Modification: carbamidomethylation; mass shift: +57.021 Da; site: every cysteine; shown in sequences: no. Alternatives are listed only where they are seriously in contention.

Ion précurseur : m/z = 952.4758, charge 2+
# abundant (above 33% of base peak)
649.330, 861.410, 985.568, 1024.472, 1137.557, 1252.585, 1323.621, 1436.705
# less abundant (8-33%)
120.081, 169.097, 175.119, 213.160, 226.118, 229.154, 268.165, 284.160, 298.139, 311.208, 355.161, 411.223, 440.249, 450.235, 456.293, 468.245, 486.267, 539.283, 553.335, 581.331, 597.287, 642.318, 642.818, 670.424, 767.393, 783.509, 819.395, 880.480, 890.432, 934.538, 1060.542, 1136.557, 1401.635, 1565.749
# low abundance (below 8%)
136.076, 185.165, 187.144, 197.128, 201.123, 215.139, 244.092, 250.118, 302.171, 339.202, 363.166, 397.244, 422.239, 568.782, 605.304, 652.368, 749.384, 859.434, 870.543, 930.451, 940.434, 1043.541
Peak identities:
ion	m/z
Y immonium	136.076
internal-PA	169.097
y1	175.119
internal-PV	197.128
internal-GPA	226.118
b3	268.165
internal-PAE	298.139
a4	311.208
b4	339.202
internal-GPAE	355.161
internal-PAEI	411.223
a5	440.249
b5-H2O	450.235
b5	468.245
y4	486.267
a6	553.335
b6	581.331
internal-PAEIAD	597.287
y5	649.330
b7	652.368
b8-H2O	749.384
b8	767.393
y7	861.410
b9	880.480
y8	1024.472
b10	1043.541
y9	1137.557
y10	1252.585
y11	1323.621
y12	1436.705
y13	1565.749
Peptide call: LGPAEIADLYPDYPVDR
Conf.: 0.99
Monoisotopic mass: 1902.9363 Da
Precursor error: +0.4 ppm
Share of listed intensity explained: 68%
Backbone bonds with an ion: 11 of 16
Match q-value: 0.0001
Neutral mass: 1902.937 Da

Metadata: Enzymatic digestion was performed using trypsin. Spectra were recorded on Orbitrap Exploris 480 using HCD fragmentation.